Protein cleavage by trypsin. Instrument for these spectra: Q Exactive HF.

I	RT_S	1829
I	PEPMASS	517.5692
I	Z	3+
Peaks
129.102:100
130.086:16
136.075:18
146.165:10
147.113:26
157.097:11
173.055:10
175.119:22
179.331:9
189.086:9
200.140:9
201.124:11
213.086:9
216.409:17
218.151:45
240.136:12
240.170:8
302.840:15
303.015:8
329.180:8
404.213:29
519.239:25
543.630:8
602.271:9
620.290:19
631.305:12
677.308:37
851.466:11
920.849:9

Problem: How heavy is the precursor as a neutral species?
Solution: Computed: 1549.686 Da. Method: (m/z − 1.00728) × 3.

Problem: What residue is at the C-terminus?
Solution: It is lysine (K).

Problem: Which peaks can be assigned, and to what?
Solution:
147.11 → y(1)+
218.15 → y(2)+
404.21 → y(4)+
519.24 → y(5)+
620.29 → y(6)+
677.31 → y(7)+
129.10 → b(2)++
631.31 → b(6)+
130.09 → y(1)-NH3+
200.14 → y(2)-H2O+
201.12 → y(2)-NH3+
329.18 → y(3)-H2O+
602.27 → y(6)-H2O+
240.17 → b(2)-NH3+
173.06 → int(GD)

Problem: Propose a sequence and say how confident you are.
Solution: KKGDSDNEGTDGEAK
Match confidence: 0.99
Other contenders: none